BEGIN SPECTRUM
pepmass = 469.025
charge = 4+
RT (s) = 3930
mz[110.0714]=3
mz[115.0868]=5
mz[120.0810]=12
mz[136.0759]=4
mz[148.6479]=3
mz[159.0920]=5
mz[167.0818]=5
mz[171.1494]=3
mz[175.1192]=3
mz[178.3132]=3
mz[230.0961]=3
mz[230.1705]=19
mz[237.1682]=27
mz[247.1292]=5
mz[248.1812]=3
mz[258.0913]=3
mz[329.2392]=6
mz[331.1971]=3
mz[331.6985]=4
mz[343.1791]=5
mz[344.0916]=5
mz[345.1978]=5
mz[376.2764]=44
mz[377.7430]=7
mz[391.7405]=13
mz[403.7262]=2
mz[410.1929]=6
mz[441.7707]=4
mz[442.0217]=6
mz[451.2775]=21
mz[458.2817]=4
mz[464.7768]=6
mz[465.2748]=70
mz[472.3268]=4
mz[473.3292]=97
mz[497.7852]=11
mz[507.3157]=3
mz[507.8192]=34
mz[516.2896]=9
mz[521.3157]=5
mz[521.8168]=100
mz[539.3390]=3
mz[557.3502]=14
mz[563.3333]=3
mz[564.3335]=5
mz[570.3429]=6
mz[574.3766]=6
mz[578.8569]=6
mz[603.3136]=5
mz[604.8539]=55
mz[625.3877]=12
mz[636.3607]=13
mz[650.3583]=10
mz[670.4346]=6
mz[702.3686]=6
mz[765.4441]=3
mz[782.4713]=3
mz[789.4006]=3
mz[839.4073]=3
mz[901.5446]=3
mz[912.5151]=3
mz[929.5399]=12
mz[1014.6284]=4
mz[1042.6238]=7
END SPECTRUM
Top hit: (tmt)-GREPLFLPC(cam)TPK(tmt)
Reliability: 0.99
Bonds covered: 7 of 11 | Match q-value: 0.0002 | Observed mass: 1872.071 Da | Residues the ladder does not order: G1-L5
Fragment matches: b7++ = 521.8168, y2 = 473.3292, b6++ = 465.2748, y1 = 376.2764, y2++ = 237.1682, cleaved tag = 230.1705, y3-NH3 = 557.3502, b5++ = 391.7405, imm(F) = 120.0810, b6 = 929.5399, b9++ = 650.3583, b7 = 1042.6238, b8++ = 570.3429, y3 = 574.3766, a7 = 1014.6284, a6 = 901.5446, b5-NH3 = 765.4441, int PC(cam)-CO = 230.0961, b5 = 782.4713, b6-NH3 = 912.5151, int PC(cam) = 258.0913

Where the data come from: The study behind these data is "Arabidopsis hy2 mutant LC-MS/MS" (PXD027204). Source species: Arabidopsis thaliana. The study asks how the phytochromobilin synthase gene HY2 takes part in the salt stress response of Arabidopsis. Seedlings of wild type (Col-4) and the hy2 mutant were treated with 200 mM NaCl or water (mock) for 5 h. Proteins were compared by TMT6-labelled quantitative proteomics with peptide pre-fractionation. Recorded for this sample: strain: Col-4; material: seedlings; genotype: wild type; medium: half-strength Murashige and Skoog, 1% sucrose, agar; fraction: 5. Cleavage enzyme: trypsin. Instrument and fragmentation method: Orbitrap Fusion Lumos, HCD.